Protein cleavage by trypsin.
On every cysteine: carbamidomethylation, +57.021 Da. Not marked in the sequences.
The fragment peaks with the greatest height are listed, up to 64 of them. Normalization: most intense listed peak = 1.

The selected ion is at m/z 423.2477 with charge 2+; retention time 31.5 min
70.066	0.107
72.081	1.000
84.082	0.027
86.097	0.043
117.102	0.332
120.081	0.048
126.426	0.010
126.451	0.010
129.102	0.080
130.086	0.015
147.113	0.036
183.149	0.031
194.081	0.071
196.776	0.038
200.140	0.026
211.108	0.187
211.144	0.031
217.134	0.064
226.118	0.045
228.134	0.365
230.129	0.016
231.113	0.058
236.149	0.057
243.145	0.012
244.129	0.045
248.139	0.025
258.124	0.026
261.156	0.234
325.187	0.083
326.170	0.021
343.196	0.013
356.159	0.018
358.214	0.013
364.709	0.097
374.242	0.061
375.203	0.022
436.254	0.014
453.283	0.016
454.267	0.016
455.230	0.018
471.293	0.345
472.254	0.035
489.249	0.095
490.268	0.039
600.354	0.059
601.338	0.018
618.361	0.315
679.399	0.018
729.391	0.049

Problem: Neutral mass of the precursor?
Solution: From (m/z − 1.00728) × 2 we get 844.481 Da.

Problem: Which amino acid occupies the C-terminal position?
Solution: That is lysine (K).

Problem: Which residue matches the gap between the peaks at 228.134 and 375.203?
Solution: A residue mass of 147.068, that of phenylalanine (F), matches the observed gap of 147.069.

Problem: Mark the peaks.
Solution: 147.113 y(1) +K; 261.156 y(2) +N; 374.242 y(3) +L; 471.293 y(4) +P; 236.149 y(4)^2; 618.361 y(5) +F; 228.134 b(2) +VQ; 375.203 b(3) +F; 472.254 b(4) +P; 129.102 y(1)-H2O; 130.086 y(1)-NH3; 243.145 y(2)-H2O; 244.129 y(2)-NH3; 453.283 y(4)-H2O; 454.267 y(4)-NH3; 601.338 y(5)-NH3; 729.391 y(6)-NH3; 211.108 b(2)-NH3; 455.230 b(4)-NH3; 200.140 a(2); 183.149 int. PL-CO; 211.144 int. PL; 325.187 int. PLN; 358.214 int. FPL; 70.066 immonium P; 72.081 immonium V; 84.082 immonium K-NH3; 86.097 immonium L/I; 120.081 immonium F

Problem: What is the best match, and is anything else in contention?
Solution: VQFPLNK
Estimated confidence: 99%

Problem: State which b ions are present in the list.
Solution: b2, b3 and b4.

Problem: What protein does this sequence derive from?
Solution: Chorismate mutase (SMACR_04794, A0A8S9A422), residues 38 to 44.